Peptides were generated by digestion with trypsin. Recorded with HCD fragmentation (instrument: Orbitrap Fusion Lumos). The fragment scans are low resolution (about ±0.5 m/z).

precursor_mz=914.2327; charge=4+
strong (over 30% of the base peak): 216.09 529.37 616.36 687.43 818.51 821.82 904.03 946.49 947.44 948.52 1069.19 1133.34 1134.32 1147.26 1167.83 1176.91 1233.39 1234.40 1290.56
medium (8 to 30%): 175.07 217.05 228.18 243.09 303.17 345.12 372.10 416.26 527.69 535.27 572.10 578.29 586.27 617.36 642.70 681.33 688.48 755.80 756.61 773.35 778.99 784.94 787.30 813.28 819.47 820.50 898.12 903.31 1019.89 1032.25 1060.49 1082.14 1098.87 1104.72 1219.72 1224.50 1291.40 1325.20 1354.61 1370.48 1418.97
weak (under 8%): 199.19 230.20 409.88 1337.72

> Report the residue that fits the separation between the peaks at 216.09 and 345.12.
The gap equals 129.03 and corresponds to glutamate (E), which has a residue mass of 129.04.

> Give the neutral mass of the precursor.
The expression (m/z − 1.00728) × 4 evaluates to 3652.902 Da.

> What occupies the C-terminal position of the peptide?
Arginine, i.e. R.

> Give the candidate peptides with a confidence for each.
SQELSNLRLENQLLRNEVQSLNQEMASLLQR - 99%

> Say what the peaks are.
b19 2+ = 1133.34, b21 2+ = 1233.39, b20 2+ = 1176.91, y7 = 818.51, y6 = 687.43, b18 2+ = 1069.19, b20-H2O 2+ = 1167.83, b22 2+ = 1290.56, y5 = 616.36, y4 = 529.37, b2 = 216.09, y29 3+ = 1147.26, b23 3+ = 903.31, y7 13C = 819.47, b15 2+ = 898.12, y5 13C = 617.36, y6 13C = 688.48, b17 2+ = 1019.89, b19 3+ = 755.80, y1 = 175.07, y2 = 303.17, b20 3+ or y20-H2O 3+ = 784.94, b3 = 345.12, y3 = 416.26, b23 2+ or y23-H2O 2+ = 1354.61, b24 2+ = 1418.97, b10 2+ or y10-H2O 2+ = 586.27, y7 2+ = 409.88, b2-NH3 = 199.19

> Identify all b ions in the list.
b2, b3, b15, b17, b18, b19, b20, b21, b22, b23 and b24.

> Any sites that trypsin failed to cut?
The number of missed sites is 2: after R8 and R15.

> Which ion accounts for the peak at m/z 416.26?
The peak at m/z 416.26 is assigned to y3, which represents the last 3 residues (LQR), charge 1+.